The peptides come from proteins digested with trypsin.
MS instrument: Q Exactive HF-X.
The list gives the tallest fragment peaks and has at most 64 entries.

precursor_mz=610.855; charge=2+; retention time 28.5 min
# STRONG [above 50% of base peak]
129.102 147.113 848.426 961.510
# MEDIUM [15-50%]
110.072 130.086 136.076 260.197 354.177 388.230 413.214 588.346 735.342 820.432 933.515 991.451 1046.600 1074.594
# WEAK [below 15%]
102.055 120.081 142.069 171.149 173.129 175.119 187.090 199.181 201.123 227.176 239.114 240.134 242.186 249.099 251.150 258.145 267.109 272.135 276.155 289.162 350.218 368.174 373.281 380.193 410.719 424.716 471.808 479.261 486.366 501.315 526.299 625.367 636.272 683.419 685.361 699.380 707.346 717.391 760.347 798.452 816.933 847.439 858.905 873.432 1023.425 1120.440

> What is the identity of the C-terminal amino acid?
Lysine, i.e. K.

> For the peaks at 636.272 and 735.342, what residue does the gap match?
Taking the difference yields 99.070, in agreement with valine (V), residue mass 99.068.

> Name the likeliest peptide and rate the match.
YDRNSVLLIK, secure

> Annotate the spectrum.
m/z 129.102: y1-H2O
m/z 130.086: y1-NH3
m/z 136.076: immonium Y
m/z 147.113: y1
m/z 199.181: LL-CO internal
m/z 227.176: LL internal
m/z 242.186: y2-H2O
m/z 260.197: y2
m/z 272.135: DR internal
m/z 368.174: b6++
m/z 373.281: y3
m/z 424.716: b7++
m/z 471.808: y8++
m/z 486.366: y4
m/z 636.272: b5
m/z 707.346: a6
m/z 735.342: b6
m/z 820.432: a7
m/z 848.426: b7
m/z 933.515: a8
m/z 961.510: b8
m/z 1046.600: a9
m/z 1074.594: b9

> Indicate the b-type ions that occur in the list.
b5, b6, b7, b8 and b9.

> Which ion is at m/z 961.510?
For m/z 961.510, the assignment is b8: the first 8 residues (YDRNSVLL), charge 1+.

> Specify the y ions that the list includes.
y1, y2, y3, y4 and y8.

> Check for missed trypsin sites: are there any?
1 skipped, after R3.